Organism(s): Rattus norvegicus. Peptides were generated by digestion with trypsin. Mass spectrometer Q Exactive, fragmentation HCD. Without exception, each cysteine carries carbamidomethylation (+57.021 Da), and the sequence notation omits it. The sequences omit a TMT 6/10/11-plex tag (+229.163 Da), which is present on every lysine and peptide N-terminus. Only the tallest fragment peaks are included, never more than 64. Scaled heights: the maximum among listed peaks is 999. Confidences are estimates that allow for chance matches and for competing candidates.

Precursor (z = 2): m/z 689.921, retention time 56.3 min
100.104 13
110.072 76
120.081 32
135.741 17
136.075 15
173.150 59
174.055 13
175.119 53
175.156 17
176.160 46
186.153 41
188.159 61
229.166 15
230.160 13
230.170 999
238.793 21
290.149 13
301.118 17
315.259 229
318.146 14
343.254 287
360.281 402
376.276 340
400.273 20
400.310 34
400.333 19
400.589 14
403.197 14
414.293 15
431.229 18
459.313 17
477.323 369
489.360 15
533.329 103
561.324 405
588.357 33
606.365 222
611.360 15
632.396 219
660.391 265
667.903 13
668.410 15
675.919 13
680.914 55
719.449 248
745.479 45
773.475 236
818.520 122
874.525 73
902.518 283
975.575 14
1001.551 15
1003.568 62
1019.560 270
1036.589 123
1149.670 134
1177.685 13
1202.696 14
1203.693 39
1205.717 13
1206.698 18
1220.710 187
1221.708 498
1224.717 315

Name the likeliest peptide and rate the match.
LW(diox)VLETK (confidence 90%)

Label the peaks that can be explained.
230.170: tag ion, 561.324: b2, 477.323: y2, 376.276: y1, 343.254: b1, 902.518: b5, 1019.560: y6-NH3, 660.391: b3, 719.449: y4, 773.475: b4, 315.259: a1, 606.365: y3, 632.396: a3, 1036.589: y6, 818.520: y5, 533.329: a2, 874.525: a5, 1003.568: b6, 680.914: precursor-H2O^2, 745.479: a4, 588.357: y3-H2O, 431.229: W(diox)VL internal, 459.313: y2-H2O, 318.146: W(diox)V internal, 975.575: a6, 290.149: W(diox)V-CO internal

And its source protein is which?
WD repeat-containing protein 43 (Wdr43, G3V920), residues 192 to 198.

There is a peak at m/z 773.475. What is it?
For m/z 773.475, the assignment is b4: the first 4 residues (LWVL), charge 1+.

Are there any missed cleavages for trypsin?
The peptide contains none.